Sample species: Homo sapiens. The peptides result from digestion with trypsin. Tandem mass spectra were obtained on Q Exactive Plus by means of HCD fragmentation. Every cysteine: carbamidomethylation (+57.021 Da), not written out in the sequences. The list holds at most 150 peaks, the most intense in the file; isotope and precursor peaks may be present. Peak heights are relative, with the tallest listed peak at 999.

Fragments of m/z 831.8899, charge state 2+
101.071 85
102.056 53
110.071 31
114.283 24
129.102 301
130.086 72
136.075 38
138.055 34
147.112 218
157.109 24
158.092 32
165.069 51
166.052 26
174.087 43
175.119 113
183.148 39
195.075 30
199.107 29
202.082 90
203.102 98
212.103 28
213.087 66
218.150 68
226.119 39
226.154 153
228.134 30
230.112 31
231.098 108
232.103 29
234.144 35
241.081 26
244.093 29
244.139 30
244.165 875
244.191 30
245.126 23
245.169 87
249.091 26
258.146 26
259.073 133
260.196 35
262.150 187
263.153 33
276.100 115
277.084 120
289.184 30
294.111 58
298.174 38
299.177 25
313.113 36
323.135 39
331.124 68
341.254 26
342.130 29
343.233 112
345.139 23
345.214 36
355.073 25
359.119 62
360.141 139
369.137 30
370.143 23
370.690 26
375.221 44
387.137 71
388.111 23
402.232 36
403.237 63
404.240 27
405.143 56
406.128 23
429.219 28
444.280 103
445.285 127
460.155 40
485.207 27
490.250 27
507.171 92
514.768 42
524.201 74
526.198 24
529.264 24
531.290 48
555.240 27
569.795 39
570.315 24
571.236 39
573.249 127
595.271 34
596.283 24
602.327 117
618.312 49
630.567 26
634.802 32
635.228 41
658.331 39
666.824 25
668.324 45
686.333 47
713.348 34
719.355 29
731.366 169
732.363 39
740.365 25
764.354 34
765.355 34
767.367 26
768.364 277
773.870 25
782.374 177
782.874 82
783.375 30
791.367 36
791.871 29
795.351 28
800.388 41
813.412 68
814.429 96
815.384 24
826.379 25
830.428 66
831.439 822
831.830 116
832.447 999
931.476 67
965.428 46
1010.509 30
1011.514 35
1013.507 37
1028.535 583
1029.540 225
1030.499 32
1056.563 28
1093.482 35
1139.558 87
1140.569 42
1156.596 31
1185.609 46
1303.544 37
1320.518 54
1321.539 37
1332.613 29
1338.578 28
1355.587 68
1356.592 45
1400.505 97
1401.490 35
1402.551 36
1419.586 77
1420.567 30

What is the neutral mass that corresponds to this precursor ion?
The calculation (m/z − 1.00728) × 2 returns 1661.765 Da.

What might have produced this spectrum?
TEEM[Oxidation]QPTVEANQAAK
P(correct): 0.99
Other contenders: nothing close

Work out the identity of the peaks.
m/z 101.071: imm Q
m/z 102.056: imm E
m/z 129.102: y1-H2O
m/z 130.086: y1-NH3
m/z 147.112: y1
m/z 203.102: a2
m/z 213.087: b2-H2O
m/z 218.150: y2
m/z 231.098: b2
m/z 232.103: b2 M+1
m/z 289.184: y3
m/z 298.174: PTV internal
m/z 342.130: b3-H2O
m/z 360.141: b3
m/z 405.143: EM[Oxidation]Q internal
m/z 406.128: EEM[Oxidation] internal
m/z 507.171: b4
m/z 514.768: y10²⁺
m/z 531.290: y5
m/z 569.795: y11-H2O²⁺
m/z 571.236: b5-CH4SO
m/z 602.327: y6
m/z 635.228: b5
m/z 713.348: y7-H2O
m/z 731.366: y7
m/z 732.363: y7 M+1
m/z 813.412: y8-NH3
m/z 931.476: y9
m/z 1010.509: y10-H2O
m/z 1011.514: y10-NH3
m/z 1028.535: y10
m/z 1029.540: y10 M+1
m/z 1139.558: y11-NH3
m/z 1140.569: y11-NH3 M+1
m/z 1156.596: y11

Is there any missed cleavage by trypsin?
Zero.